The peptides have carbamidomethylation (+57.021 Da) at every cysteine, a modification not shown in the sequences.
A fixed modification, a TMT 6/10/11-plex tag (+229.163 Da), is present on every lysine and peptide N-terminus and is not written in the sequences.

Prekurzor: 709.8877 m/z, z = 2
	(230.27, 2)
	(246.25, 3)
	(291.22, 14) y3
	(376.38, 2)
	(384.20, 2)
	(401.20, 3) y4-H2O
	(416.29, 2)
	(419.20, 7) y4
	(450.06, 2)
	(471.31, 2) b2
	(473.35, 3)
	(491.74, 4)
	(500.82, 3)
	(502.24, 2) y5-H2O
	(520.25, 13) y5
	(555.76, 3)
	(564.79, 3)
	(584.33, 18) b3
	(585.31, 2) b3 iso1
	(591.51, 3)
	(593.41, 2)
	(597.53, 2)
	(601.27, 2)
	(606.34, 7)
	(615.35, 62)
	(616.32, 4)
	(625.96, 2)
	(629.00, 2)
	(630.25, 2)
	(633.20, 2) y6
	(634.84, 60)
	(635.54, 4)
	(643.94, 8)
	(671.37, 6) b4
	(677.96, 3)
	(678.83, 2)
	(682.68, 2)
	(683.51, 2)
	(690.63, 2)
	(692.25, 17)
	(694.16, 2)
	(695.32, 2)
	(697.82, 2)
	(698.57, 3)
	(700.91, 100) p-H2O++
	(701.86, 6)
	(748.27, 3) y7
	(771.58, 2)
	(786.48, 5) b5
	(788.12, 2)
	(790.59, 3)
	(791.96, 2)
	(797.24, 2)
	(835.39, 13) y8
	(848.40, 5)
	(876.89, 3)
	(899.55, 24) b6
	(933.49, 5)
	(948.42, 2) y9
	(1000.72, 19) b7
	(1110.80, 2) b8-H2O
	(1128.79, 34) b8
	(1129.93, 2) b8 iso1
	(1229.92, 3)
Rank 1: QLISDLTQTGN, 0.99
Molecular formula: C57[13C]4H104N15[15N]O22
Theoretical neutral mass: 1417.7616 Da
Intensity explained: 52%
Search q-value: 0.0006
From protein: Uncharacterized protein (PAPYR_9220, A0ABQ8U8U3)
Specificity: one end was not made by the enzyme
Order not fixed by the main ion series: Q1-L2, T9-N11

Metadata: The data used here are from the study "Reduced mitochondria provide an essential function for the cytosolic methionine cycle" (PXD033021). Taxonomy: Paratrimastix pyriformis. The sample: material: cells; tmt channels: differential centrifugation subcellular fractions (LOPIT). Enzyme used for proteolysis: trypsin. Fragmentation was carried out by CID, with Orbitrap Fusion as the instrument. Fragment masses are of low resolution, good to about 0.5 m/z.